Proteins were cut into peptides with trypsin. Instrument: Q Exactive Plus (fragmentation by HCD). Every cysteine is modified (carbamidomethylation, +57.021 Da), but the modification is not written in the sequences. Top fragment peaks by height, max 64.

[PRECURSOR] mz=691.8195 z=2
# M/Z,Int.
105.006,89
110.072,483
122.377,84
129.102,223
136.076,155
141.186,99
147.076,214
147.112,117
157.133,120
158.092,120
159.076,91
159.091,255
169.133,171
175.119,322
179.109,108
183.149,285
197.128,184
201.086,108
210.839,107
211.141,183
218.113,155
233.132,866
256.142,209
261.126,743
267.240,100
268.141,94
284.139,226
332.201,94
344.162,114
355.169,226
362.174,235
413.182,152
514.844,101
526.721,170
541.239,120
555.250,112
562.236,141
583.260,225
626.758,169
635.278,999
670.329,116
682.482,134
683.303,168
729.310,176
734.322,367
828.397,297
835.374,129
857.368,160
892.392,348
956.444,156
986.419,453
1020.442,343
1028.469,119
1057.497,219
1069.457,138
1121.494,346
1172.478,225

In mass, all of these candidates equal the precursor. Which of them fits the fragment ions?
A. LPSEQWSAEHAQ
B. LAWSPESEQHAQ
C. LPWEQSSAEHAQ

Candidate C. Matches among the b and y ions: 10 for A, 6 for B and 13 for C.

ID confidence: almost certain
Identified fragments: imm H 110.072, y1 147.076, imm W 159.091, a2 183.149, y2-NH3 201.086, b2 211.141, y2 218.113, y3 355.169, internal PWE 413.182, internal PWEQ 541.239, y5 555.250, b10++ 583.260, y11-NH3++ 626.758, y11++ 635.278, precursor-NH3++ 683.303, y7 729.310, b7 828.397, y8 857.368, y9 986.419, b9 1028.469, y10 1172.478
Probable co-eluting peptide: M(ox)LTQGTPM(ox)WER (2+), giving y1 175.119, b2 261.126, b3 362.174, y5 734.322, y6 835.374, b8 892.392, y9 1121.494